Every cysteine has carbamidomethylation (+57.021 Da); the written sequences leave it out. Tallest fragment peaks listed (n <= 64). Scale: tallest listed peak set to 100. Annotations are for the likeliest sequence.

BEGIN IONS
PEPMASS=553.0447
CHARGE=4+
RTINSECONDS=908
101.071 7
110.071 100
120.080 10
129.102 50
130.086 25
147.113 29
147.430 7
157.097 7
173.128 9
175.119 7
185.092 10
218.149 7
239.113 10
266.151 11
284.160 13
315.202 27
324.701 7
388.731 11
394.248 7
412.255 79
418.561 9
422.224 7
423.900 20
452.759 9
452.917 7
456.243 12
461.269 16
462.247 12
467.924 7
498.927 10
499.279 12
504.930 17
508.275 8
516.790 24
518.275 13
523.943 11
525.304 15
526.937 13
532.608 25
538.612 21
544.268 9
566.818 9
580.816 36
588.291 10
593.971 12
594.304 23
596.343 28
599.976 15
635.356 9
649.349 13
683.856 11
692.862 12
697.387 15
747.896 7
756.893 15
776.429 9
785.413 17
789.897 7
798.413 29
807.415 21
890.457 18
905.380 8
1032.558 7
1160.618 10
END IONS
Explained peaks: [(147.113, "y(1) +K"), (218.149, "y(2) +A"), (315.202, "y(3) +P"), (412.255, "y(4) +P"), (596.343, "y(6) +PS"), (697.387, "y(7) +T"), (422.224, "b(3) +HQR"), (324.701, "b(5)^2 +IL"), (388.731, "b(6)^2 +Q"), (452.759, "b(7)^2 +Q"), (1032.558, "b(8) +Q"), (516.790, "b(8)^2"), (1160.618, "b(9) +Q"), (580.816, "b(9)^2"), (649.349, "b(10)^2 +H"), (692.862, "b(11)^2 +S"), (462.247, "b(11)^3"), (756.893, "b(12)^2 +Q"), (504.930, "b(12)^3"), (807.415, "b(13)^2 +T"), (538.612, "b(13)^3"), (599.976, "b(15)^3 +PS"), (129.102, "y(1)-18"), (130.086, "y(1)-17"), (508.275, "b(8)-17^2"), (683.856, "b(11)-18^2"), (798.413, "b(13)-18^2"), (890.457, "b(15)-18^2"), (157.097, "int(PS-28)"), (185.092, "int(PS)"), (266.151, "int(PPA)"), (101.071, "Imm-Q"), (110.071, "Imm-H")]
Best candidate: HQRILQQQQHSQTPSPPAK (prob. 99%)
Mods: none; Formula: C94H153N33O29; Monoisotopic mass: 2208.1512 Da; Precursor error: -0.7 ppm; Cleavages seen: 14 of 18; Order not shown by the fragments: H1-R3, P14-S15

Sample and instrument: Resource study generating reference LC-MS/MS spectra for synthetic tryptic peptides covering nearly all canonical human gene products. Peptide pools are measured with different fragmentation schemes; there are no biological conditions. Recorded for this sample: run type: standard. Peptide fragmentation: HCD. No biological sample was used; the peptides were synthesised.